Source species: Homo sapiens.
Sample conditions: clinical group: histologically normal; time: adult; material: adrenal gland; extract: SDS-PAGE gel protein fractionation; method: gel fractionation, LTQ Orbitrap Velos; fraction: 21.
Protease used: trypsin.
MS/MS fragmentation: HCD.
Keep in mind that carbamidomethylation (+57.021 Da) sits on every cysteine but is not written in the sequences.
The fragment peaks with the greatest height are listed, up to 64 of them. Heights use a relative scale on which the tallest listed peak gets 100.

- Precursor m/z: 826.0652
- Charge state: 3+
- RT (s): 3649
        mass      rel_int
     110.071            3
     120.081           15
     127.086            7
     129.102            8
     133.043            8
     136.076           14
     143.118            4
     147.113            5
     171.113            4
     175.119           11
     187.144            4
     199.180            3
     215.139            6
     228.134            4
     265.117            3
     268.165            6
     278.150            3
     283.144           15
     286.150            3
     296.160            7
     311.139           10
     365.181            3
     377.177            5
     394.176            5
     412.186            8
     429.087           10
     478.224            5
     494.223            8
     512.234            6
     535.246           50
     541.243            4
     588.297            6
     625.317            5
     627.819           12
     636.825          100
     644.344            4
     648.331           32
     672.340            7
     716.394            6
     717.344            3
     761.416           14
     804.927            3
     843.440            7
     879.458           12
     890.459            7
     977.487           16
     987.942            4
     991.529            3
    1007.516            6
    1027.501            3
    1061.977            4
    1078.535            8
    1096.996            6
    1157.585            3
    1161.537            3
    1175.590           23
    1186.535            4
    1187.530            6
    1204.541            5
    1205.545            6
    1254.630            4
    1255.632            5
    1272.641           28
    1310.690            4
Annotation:
  175.119 y1 +R
  377.177 y3 +SD
  478.224 y4 +T
  535.246 y5 +G
  648.331 y6 +L
  761.416 y7 +L
  890.459 y8 +E
  977.487 y9 +S
  1078.535 y10 +T
  1175.590 y11 +P
  588.297 y11++
  1272.641 y12 +P
  636.825 y12++
  311.139 b2 +FY
  412.186 b3 +T
  672.340 b5 +FL
  843.440 b6 +K[+43.0058]
  1204.541 b9 +NSC
  1157.585 y11-H2O
  1254.630 y12-H2O
  627.819 y12-H2O++
  394.176 b3-H2O
  541.243 b4-H2O
  1186.535 b9-H2O
  283.144 a2
  644.344 a5
  143.118 int(LG-CO)
  171.113 int(LG)
  265.117 int(YT)
  278.150 int(PPT-H2O)
  286.150 int(K[+43.0058]N)
  296.160 int(PPT)
  512.234 int(PPTSE)
  625.317 int(PPTSEL)
  120.081 imm(F)
  133.043 imm(C(cam))
  136.076 imm(Y)
  1205.545 b9 isotope
  1255.632 y12-H2O isotope
First choice: FYTFLK[+43.0058]NSCPPTSELLGTSDR (prob. 99%)
Modifications: carbamylation on K6
Calculated monoisotopic mass: 2475.1740 Da
Cleavages seen: 15 of 20
Protein: Glutathione peroxidase 3 (GPX3, P22352)
Observed mass: 2475.174 Da